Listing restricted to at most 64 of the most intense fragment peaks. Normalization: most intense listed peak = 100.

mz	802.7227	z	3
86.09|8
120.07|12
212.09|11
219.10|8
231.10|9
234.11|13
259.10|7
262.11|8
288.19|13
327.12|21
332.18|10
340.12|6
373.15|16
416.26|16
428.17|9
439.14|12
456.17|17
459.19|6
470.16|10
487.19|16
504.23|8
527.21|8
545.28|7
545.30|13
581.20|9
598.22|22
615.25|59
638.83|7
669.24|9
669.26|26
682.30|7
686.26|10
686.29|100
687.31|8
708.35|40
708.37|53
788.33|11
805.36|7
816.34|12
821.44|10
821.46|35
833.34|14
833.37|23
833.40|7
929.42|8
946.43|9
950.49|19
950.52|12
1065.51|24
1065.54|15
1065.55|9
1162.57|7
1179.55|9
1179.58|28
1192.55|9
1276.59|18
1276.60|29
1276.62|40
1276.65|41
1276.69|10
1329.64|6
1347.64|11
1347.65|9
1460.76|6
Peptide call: (-17.03)-QFNNQAFLIAPNDELYEQIR
Est. probability: 0.50
Alternative assignments: (-17.03)-QFNNQAFLIAPNDEIYEQIR (confidence 0.50)
What each peak is, taking the likeliest candidate: [(86.09, "L/I immonium"), (373.15, "b3"), (416.26, "y3"), (456.17, "int. PNDE"), (459.19, "a4"), (470.16, "b4-NH3"), (487.19, "b4"), (545.30, "y4"), (598.22, "b5-NH3"), (615.25, "b5"), (669.26, "b6-NH3"), (686.29, "b6"), (708.37, "y5"), (805.36, "a7"), (816.34, "b7-NH3"), (821.46, "y6"), (833.37, "b7"), (929.42, "b8-NH3"), (946.43, "b8"), (950.49, "y7"), (1065.51, "y8"), (1065.54, "y18-H2O(2+)"), (1179.55, "y9"), (1276.62, "y10"), (1329.64, "y11-H2O"), (1347.65, "y11")]

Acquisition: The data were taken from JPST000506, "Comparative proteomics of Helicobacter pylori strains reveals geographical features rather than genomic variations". Sample conditions: organism: Helicobacter pylori. Protein cleavage by trypsin.